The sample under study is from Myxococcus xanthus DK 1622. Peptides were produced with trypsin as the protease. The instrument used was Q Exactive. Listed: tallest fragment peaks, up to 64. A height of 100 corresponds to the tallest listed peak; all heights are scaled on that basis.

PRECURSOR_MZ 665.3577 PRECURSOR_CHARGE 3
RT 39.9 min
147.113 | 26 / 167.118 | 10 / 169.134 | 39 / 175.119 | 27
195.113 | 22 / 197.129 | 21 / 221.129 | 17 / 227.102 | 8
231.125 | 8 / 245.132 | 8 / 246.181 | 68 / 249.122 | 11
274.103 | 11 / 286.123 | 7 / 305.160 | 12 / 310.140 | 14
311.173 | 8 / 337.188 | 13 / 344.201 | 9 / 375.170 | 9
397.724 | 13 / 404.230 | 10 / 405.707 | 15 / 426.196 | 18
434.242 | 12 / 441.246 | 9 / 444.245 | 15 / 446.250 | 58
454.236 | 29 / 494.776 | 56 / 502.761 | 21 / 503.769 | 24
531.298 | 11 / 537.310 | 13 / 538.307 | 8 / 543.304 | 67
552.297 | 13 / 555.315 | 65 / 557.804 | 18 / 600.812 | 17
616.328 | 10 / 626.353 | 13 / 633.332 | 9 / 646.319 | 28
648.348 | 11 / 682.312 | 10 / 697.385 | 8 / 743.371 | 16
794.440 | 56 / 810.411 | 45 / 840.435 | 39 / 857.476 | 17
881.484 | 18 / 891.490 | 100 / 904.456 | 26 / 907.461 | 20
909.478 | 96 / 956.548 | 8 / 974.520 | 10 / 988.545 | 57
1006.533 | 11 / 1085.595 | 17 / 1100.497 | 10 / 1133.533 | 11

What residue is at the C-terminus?
Lysine, i.e. K.

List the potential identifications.
KHASLTGDVPPPPAAPPDVK - 90%

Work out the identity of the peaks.
147.113 = y1; 167.118 = PP-CO internal; 169.134 = VP-CO internal; 195.113 = PP internal; 197.129 = VP internal; 246.181 = y2; 274.103 = TGD internal; 310.140 = PPD internal; 311.173 = b6-NH3++; 337.188 = PPAA internal; 397.724 = y8++; 405.707 = b8++; 434.242 = PPPAA internal; 446.250 = y9++; 494.776 = y10++; 503.769 = b10++; 537.310 = b5; 543.304 = y11++; 552.297 = b11++; 555.315 = y5; 626.353 = y6; 697.385 = y7; 794.440 = y8; 810.411 = b8; 881.484 = a9; 891.490 = y9; 909.478 = b9; 988.545 = y10; 1006.533 = b10; 1085.595 = y11